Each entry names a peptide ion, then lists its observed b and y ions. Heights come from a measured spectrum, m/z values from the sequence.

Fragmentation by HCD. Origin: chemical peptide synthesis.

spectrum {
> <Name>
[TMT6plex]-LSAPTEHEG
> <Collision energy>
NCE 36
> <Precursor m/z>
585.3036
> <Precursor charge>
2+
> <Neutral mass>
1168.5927
205.0819:2 <y(2)>
342.1408:33 <y(3)>
343.2543:11 <b(1)>
430.2863:11 <b(2)>
471.1834:2 <y(4)>
483.2663:39 <b(7)++>
501.3234:40 <b(3)>
547.7876:24 <b(8)++>
598.3762:3 <b(4)>
669.2839:4 <y(6)>
699.4238:23 <b(5)>
828.4664:100 <b(6)>
965.5254:1 <b(7)>
}

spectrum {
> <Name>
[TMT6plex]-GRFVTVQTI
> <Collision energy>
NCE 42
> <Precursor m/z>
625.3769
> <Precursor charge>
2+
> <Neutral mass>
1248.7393
132.1019:44 <y(1)>
233.1496:49 <y(2)>
287.1917:3 <b(1)>
345.2184:15 <b(4)++>
361.2082:4 <y(3)>
395.7423:67 <b(5)++>
443.2928:18 <b(2)>
445.2765:50 <b(6)++>
509.3058:100 <b(7)++>
559.8296:11 <b(8)++>
590.3612:6 <b(3)>
689.4296:11 <b(4)>
790.4773:35 <b(5)>
889.5457:34 <b(6)>
1017.6043:14 <b(7)>
}

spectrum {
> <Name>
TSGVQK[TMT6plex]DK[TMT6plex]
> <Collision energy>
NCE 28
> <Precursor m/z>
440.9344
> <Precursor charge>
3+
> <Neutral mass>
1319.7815
189.0870:13 <b(2)>
246.1084:7 <b(3)>
345.1768:5 <b(4)>
376.2757:13 <y(1)>
415.7503:3 <b(6)++>
424.7839:45 <y(3)++>
488.8132:100 <y(4)++>
491.3027:21 <y(2)>
538.3474:12 <y(5)++>
566.8582:80 <y(6)++>
610.3741:15 <y(7)++>
}

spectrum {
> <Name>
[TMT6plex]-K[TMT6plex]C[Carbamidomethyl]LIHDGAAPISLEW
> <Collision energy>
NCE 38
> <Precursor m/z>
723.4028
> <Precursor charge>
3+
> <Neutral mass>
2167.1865
205.0972:22 <y(1)>
334.1397:3 <y(2)>
374.2330:1 <b(2)++>
430.7751:8 <b(3)++>
487.3171:14 <b(4)++>
555.8466:18 <b(5)++>
587.4281:3 <b(1)>
613.3600:44 <b(6)++>
641.8707:34 <b(7)++>
677.3893:82 <b(8)++>
712.9078:100 <b(9)++>
747.4587:2 <b(2)>
761.4342:5 <b(10)++>
817.9763:5 <b(11)++>
860.5428:5 <b(3)>
861.4923:3 <b(12)++>
973.6269:7 <b(4)>
1110.6858:1 <b(5)>
1225.7128:2 <b(6)>
1353.7714:2 <b(8)>
1424.8085:2 <b(9)>
}

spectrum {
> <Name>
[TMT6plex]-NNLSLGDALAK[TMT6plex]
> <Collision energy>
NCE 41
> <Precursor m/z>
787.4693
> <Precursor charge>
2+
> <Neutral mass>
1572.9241
344.2131:58 <b(1)>
376.2757:76 <y(1)>
447.3128:52 <y(2)>
458.2561:100 <b(2)>
560.3969:21 <y(3)>
571.3401:54 <b(3)>
631.4340:53 <y(4)>
658.3721:58 <b(4)>
746.4610:9 <y(5)>
771.4562:16 <b(5)>
803.4824:26 <y(6)>
828.4777:11 <b(6)>
916.5665:10 <y(7)>
943.5046:70 <b(7)>
1003.5985:18 <y(8)>
1014.5417:24 <b(8)>
1116.6826:4 <y(9)>
1127.6259:11 <b(9)>
1198.6630:6 <b(10)>
1230.7255:3 <y(10)>
}

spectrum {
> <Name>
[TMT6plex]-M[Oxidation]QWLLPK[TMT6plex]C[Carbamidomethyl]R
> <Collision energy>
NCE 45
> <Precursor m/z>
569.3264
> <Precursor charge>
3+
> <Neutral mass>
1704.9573
175.1190:70 <y(1)>
335.1496:15 <y(2)>
377.2056:12 <b(1)>
395.2338:36 <y(4)++>
451.7758:11 <y(5)++>
505.2642:21 <b(2)>
508.3178:13 <y(6)++>
601.3575:14 <y(7)++>
665.3868:9 <y(8)++>
691.3435:15 <b(3)>
692.4075:10 <y(3)>
789.4603:100 <y(4)>
804.4276:6 <b(4)>
902.5443:44 <y(5)>
1015.6284:40 <y(6)>
1201.7076:19 <y(7)>
}

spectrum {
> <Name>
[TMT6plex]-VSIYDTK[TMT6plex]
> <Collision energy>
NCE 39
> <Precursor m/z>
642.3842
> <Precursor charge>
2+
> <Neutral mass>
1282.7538
329.2386:53 <b(1)>
376.2757:26 <y(1)>
416.2707:47 <b(2)>
477.3234:100 <y(2)>
529.3547:29 <b(3)>
592.3503:23 <y(3)>
692.4180:15 <b(4)>
755.4137:33 <y(4)>
807.4450:51 <b(5)>
868.4977:10 <y(5)>
908.4927:5 <b(6)>
955.5298:43 <y(6)>
}

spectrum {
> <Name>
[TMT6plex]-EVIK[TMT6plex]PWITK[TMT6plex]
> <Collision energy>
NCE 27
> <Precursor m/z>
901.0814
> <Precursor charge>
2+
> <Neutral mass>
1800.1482
359.2128:14 <b(1)>
376.2757:21 <y(1)>
458.2812:14 <b(2)>
477.3234:21 <y(2)>
571.3653:14 <b(3)>
615.9023:14 <y(6)++>
662.9233:7 <b(7)++>
672.4444:14 <y(7)++>
713.4471:14 <b(8)++>
721.9786:29 <y(8)++>
873.5396:100 <y(5)>
928.6232:79 <b(4)>
1230.7975:14 <y(6)>
1324.8394:14 <b(7)>
}

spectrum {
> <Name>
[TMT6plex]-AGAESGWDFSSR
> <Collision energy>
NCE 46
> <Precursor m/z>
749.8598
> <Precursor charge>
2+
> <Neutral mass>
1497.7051
175.1190:73 <y(1)>
262.1510:18 <y(2)>
301.2073:40 <b(1)>
349.1830:14 <y(3)>
358.2288:41 <b(2)>
429.2659:44 <b(3)>
496.2514:100 <y(4)>
558.3085:47 <b(4)>
611.2784:7 <y(5)>
645.3405:32 <b(5)>
702.3620:44 <b(6)>
797.3577:2 <y(6)>
854.3792:4 <y(7)>
888.4413:4 <b(7)>
941.4112:10 <y(8)>
1003.4683:27 <b(8)>
1198.5123:3 <y(11)>
}